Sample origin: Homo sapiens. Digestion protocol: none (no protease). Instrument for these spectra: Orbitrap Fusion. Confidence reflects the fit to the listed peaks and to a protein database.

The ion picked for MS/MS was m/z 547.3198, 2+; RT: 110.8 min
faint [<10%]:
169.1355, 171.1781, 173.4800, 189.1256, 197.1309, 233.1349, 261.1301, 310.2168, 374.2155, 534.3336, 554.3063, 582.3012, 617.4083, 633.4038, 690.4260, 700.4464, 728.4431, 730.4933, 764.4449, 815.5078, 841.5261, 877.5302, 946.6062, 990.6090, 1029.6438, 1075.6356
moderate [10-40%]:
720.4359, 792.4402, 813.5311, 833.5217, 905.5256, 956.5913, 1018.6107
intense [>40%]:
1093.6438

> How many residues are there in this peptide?
10 residues.

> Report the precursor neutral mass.
The calculation (m/z − 1.00728) × 2 returns 1092.625 Da.

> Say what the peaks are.
189.13 (y2); 534.33 (y5); 633.40 (y6); 720.44 (y7); 833.52 (y8); 946.61 (y9); 261.13 (b2); 374.22 (b3); 905.53 (b8); 815.51 (y8-H2O); 197.13 (b2-CH4SO); 310.22 (b3-CH4SO); 841.53 (b8-CH4SO); 233.13 (a2); 877.53 (a8); 1093.64 (precursor)

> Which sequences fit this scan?
M[Oxidation]LLSVVFVGL
Assignment confidence: 0.99

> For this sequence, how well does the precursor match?
The calculated m/z equals 547.3199; accordingly, the error equals -0.2 ppm.

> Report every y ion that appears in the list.
y2, y5, y6, y7, y8 and y9.